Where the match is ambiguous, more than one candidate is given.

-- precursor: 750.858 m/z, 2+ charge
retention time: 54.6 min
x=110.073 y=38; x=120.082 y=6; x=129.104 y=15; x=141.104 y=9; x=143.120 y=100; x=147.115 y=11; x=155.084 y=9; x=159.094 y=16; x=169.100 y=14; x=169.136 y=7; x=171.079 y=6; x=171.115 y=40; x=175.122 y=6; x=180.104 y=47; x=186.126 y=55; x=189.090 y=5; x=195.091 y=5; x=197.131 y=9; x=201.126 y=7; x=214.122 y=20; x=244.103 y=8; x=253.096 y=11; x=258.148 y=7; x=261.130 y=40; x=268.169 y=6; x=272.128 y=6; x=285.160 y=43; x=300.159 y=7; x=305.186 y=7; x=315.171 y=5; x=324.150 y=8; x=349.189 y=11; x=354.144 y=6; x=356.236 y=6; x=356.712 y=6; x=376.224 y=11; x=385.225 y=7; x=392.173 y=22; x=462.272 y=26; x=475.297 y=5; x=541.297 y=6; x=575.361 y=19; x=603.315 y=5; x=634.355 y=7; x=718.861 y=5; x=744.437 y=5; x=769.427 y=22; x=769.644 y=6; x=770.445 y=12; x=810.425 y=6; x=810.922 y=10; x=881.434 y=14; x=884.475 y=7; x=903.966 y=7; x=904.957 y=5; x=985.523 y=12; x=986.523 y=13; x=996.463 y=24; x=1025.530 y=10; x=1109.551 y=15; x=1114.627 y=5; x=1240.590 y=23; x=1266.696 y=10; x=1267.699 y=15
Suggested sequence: LM[Oxidation]MLDMGSMVAGTK, probability 99%
Calculated mass: 1499.6856 Da; Matched intensity: 21%; Bonds covered: 8 of 13; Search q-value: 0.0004; Neutral mass: 1499.701 Da
What each peak is: 129.10 (y1-H2O); 147.12 (y1); 197.13 (b2-CH4SO); 261.13 (b2); 305.19 (y3); 376.22 (y4); 392.17 (b3); 475.30 (y5); 718.86 (parent-CH4SO²⁺); 881.43 (y9); 996.46 (y10); 1109.55 (y11); 1240.59 (y12)

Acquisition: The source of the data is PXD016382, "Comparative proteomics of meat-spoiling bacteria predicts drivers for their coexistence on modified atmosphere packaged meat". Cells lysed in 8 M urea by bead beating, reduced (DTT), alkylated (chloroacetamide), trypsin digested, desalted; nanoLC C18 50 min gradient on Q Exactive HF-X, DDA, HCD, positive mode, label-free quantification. The protease here was trypsin. Spectra were recorded on Q Exactive HF-X using HCD fragmentation.